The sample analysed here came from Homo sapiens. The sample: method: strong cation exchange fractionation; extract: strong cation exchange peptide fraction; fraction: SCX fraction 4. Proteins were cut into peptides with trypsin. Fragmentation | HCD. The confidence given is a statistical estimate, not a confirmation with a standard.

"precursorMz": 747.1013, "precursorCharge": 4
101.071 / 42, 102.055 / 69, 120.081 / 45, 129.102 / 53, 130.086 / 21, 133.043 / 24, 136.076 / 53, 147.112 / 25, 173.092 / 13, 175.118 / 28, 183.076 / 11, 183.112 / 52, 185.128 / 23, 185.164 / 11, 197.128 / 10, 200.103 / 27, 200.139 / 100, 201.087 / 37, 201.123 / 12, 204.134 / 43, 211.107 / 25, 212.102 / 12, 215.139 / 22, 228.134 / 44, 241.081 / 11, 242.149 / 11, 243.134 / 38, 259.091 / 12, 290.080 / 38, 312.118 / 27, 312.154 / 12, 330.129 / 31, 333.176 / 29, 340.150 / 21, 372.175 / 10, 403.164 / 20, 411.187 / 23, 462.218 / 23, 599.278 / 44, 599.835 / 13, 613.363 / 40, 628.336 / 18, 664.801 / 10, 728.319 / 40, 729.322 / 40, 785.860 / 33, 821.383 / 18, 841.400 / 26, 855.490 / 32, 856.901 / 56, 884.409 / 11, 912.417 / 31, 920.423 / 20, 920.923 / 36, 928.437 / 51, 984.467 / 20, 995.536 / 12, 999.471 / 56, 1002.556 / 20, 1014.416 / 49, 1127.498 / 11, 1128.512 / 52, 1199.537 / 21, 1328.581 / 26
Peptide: QVEQEKC[Carbamidomethyl]ELQAALEEAEASLEHEEGK isolated at M+1 (0.90)
Theoretical neutral mass: 2983.3717 Da
Intensity explained: 80%
Bonds covered: 17 of 25
Peak annotations:
  147.112 y1
  204.134 y2
  333.176 y3
  462.218 y4
  599.278 y5
  728.319 y6
  841.400 y7
  928.437 y8
  999.471 y9
  1128.512 y10
  1328.581 y12
  664.801 y12++
  729.322 y13++
  785.860 y14++
  821.383 y15++
  856.901 y16++
  920.923 y17++
  228.134 b2
  129.102 y1-H2O
  130.086 y1-NH3
  912.417 y17-NH3++
  211.107 b2-NH3
  340.150 b3-NH3
  1014.416 b8-NH3
  1127.498 b9-NH3
  920.423 b16-NH3++
  101.071 a1
  200.139 a2
  173.092 EA-CO internal
  183.076 EA-H2O internal
  183.112 SL-H2O internal
  185.128 AL internal
  200.103 QA internal
  201.087 EA internal
  201.123 SL internal
  215.139 EL-CO internal
  241.081 EE-H2O internal
  242.149 LQ internal
  243.134 EL internal
  259.091 EE internal
  290.080 C[Carbamidomethyl]E internal
  312.118 EEA-H2O internal
  330.129 EEA internal
  372.175 LEE internal
  403.164 C[Carbamidomethyl]EL internal
  102.055 Imm-E
  133.043 Imm-C(cam)